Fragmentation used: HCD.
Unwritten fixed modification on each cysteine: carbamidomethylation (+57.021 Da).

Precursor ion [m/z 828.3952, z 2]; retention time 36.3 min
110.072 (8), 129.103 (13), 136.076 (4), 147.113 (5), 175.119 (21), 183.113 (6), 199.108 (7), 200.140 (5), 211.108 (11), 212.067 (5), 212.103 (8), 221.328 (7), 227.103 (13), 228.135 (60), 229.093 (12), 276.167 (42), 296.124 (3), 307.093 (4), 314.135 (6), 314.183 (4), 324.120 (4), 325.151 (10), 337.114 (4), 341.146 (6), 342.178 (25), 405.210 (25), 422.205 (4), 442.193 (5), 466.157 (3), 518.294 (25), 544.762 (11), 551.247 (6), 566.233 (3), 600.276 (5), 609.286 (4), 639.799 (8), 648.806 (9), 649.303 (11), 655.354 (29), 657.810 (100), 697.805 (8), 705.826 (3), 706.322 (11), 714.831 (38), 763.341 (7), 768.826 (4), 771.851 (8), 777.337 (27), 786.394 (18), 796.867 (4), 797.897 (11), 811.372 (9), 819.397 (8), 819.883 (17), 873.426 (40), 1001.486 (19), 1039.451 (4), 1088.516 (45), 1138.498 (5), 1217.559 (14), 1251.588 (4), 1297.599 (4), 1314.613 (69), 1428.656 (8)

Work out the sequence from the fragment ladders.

With a charge of 2+, the precursor at m/z 828.3952 amounts to 1654.776 Da as a neutral molecule.

The y series goes from the C-terminus, and its starting value is water plus a proton (19.018):
y1 175.119: +156.101 = R
y2 276.167: +101.048 = T
y3 405.210: +129.043 = E
y4 518.294: +113.084 = L/I
y5 655.354: +137.060 = H
y6 786.394: +131.040 = M
y7 873.426: +87.032 = S
y8 1001.486: +128.060 = Q
y9 1088.516: +87.030 = S
y10 1217.559: +129.043 = E
y11 1314.613: +97.054 = P
y12 1428.656: +114.043 = N
From the end of the y ladder to the whole peptide (MH+): 227.13 = perhaps A + R, or L/I + N, or Q + V (order unknown)

Starting from a proton (1.007), the b series reads from the N-terminus:
b2 228.135: +227.128 = perhaps A + R, or L/I + N, or Q + V (order unknown)
b3 342.178: +114.043 = N
b? 1138.498: +796.320 = residues left unassigned
b? 1251.588: +113.090 = L/I
Last b -> MH+ - H2O (whole peptide): 386.18 = residues left unassigned

These steps get as far as {227.128}NPESQSMHLETR, leaving the gaps open. Mass does not tell L from I, so L stands for either.

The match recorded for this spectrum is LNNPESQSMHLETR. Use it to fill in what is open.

227.128 Da is LN, whose residues add up to 227.127.
Total: 1654.773 Da calculated, 1654.776 Da from the precursor.

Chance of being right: 99%
Assignments:
| m/z | ion |
|---|---|
| 110.072 | Imm-H |
| 175.119 | y1 |
| 199.108 | internal PE-CO |
| 200.140 | a2 |
| 211.108 | b2-NH3 |
| 212.103 | internal NP |
| 227.103 | internal PE |
| 228.135 | b2 |
| 229.093 | internal NN |
| 276.167 | y2 |
| 296.124 | internal PES-H2O |
| 314.135 | internal PES |
| 314.183 | a3 |
| 325.151 | b3-NH3 |
| 341.146 | internal NPE |
| 342.178 | b3 |
| 405.210 | y3 |
| 422.205 | b4-NH3 |
| 442.193 | internal PESQ |
| 518.294 | y4 |
| 544.762 | y9++ |
| 551.247 | b5-NH3 |
| 600.276 | y10-H2O++ |
| 609.286 | y10++ |
| 648.806 | y11-H2O++ |
| 649.303 | y11-NH3++ |
| 655.354 | y5 |
| 657.810 | y11++ |
| 705.826 | y12-H2O++ |
| 706.322 | y12-NH3++ |
| 714.831 | y12++ |
| 763.341 | y13-NH3++ |
| 771.851 | y13++ |
| 786.394 | y6 |
| 819.397 | precursor-H2O++ |
| 819.883 | precursor-NH3++ |
| 873.426 | y7 |
| 1001.486 | y8 |
| 1088.516 | y9 |
| 1138.498 | b10 |
| 1217.559 | y10 |
| 1251.588 | b11 |
| 1314.613 | y11 |
| 1428.656 | y12 |